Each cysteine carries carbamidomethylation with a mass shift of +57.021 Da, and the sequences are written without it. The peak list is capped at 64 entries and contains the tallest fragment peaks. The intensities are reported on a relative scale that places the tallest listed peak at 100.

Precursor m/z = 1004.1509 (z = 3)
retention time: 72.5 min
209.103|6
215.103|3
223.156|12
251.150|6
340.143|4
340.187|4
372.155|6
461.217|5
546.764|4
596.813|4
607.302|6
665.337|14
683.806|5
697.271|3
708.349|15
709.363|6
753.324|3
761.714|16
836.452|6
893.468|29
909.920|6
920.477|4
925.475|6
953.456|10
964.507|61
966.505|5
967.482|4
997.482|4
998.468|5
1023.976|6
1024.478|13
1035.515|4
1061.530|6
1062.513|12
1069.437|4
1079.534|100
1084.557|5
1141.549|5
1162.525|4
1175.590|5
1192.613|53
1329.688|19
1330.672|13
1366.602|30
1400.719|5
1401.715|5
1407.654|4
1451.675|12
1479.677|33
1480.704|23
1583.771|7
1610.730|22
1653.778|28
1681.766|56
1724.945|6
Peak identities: {"607.302": "y5", "708.349": "y6 +T", "836.452": "y7 +K", "893.468": "y8 +G", "964.507": "y9 +A", "1079.534": "y10 +D", "1192.613": "y11 +I", "596.813": "y11++", "1329.688": "y12 +H", "665.337": "y12++", "1400.719": "y13 +A", "1141.549": "y20++", "372.155": "b3 +[-17.0265]-QYP", "1162.525": "b9", "1366.602": "b11 +FG", "683.806": "b11++", "1479.677": "b12 +I", "1610.730": "b13 +M", "1681.766": "b14 +A", "909.920": "b15++ +H", "1023.976": "b17++ +ID", "1061.530": "y10-H2O", "1062.513": "y10-NH3", "1175.590": "y11-NH3", "1653.778": "a14", "998.468": "precursor-NH3+++", "209.103": "AH internal", "223.156": "HI-CO internal", "251.150": "HI internal", "340.143": "MAH internal", "340.187": "PIE internal", "1024.478": "b17++ isotope", "1401.715": "y13 isotope"}
Top candidate: [-17.0265]-QYPIEDYRNFGIMAHIDAGKTTTTER (confidence 99%)
PTMs: cyclisation to pyroglutamate on the N-terminus | Elemental formula: C132H200N36O43S | Calculated mass: 3009.4291 Da | Precursor mass error: +0.6 ppm | Intensity explained: 80% | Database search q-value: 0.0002

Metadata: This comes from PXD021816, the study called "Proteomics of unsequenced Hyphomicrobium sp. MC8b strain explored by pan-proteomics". Sampled organism(s): Hyphomicrobium sp. MC8b. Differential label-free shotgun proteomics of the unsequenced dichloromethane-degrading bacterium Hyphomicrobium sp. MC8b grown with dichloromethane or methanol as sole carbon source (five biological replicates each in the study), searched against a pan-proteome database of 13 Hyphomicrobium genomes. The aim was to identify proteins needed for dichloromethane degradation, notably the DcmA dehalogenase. The sample was digested using trypsin. Run on Q Exactive HF.